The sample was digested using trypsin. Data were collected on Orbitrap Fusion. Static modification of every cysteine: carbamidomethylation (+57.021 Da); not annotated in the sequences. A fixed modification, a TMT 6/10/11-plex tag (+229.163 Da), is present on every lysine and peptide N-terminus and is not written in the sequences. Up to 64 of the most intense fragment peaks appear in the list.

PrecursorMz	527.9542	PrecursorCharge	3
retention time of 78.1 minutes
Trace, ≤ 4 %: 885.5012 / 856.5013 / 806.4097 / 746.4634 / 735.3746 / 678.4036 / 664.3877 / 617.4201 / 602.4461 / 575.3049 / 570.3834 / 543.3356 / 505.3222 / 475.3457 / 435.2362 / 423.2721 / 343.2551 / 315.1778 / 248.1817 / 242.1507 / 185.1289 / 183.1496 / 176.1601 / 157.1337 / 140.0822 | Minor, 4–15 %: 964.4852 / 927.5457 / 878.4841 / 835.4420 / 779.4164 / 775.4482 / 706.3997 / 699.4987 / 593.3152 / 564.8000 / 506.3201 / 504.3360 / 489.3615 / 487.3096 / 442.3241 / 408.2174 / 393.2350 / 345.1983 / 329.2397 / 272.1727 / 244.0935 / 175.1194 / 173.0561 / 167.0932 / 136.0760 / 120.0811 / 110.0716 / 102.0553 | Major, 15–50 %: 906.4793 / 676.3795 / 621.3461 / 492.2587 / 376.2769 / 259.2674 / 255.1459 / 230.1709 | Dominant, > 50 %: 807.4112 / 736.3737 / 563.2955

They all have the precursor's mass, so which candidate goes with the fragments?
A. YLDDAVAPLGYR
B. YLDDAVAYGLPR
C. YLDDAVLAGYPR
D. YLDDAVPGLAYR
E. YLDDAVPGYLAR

C - YLDDAVLAGYPR.

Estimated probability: 0.99
Fragment annotation: 136.0760 = Imm-Y; 157.1337 = int LA-28; 175.1194 = y1; 185.1289 = int LA; 230.1709 = intact tag; 242.1507 = int LAG; 255.1459 = y2-17; 272.1727 = y2; 393.2350 = b1; 435.2362 = y3; 492.2587 = y4; 506.3201 = b2; 563.2955 = y5; 621.3461 = b3; 676.3795 = y6; 736.3737 = b4; 775.4482 = y7; 779.4164 = a5; 807.4112 = b5; 878.4841 = a6; 906.4793 = b6